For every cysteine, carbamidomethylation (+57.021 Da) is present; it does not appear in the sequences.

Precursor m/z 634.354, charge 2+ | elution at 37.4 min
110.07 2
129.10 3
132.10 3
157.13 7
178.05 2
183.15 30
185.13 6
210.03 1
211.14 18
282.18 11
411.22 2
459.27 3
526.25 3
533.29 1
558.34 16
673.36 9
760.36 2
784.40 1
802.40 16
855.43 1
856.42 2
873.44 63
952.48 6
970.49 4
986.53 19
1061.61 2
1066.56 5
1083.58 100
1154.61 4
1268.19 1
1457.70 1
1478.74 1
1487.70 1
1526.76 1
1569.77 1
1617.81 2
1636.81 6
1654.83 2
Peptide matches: {"LAPLAEDVRGNL": 0.99}
Explained intensity: 89%
Bond coverage: 9 of 11
From protein: Apolipoprotein A-IV (APOA4, P06727)
Position in protein: 267-278
Protein's organism: Homo sapiens
Stretches of unproven order: R9-N11
Peak identities: 132.10 [y_1], 157.13 [a_2], 183.15 [internal-PL-CO], 185.13 [b_2], 211.14 [internal-PL], 282.18 [b_3], 411.22 [internal-PLAE], 459.27 [y_4], 526.25 [internal-PLAED], 533.29 [y_10-H2O^2], 558.34 [y_5], 673.36 [y_6], 784.40 [y_7-H2O], 802.40 [y_7], 855.43 [y_8-H2O], 856.42 [y_8-NH3], 873.44 [y_8], 986.53 [y_9], 1066.56 [y_10-NH3], 1083.58 [y_10], 1154.61 [y_11]

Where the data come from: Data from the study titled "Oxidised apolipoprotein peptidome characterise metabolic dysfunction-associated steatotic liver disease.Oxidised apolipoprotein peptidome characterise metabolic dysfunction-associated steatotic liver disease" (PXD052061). The sample material stems from Homo sapiens. Experimental condition: material: serum. The workflow contained no protease digestion step. Spectrometer: Q Exactive.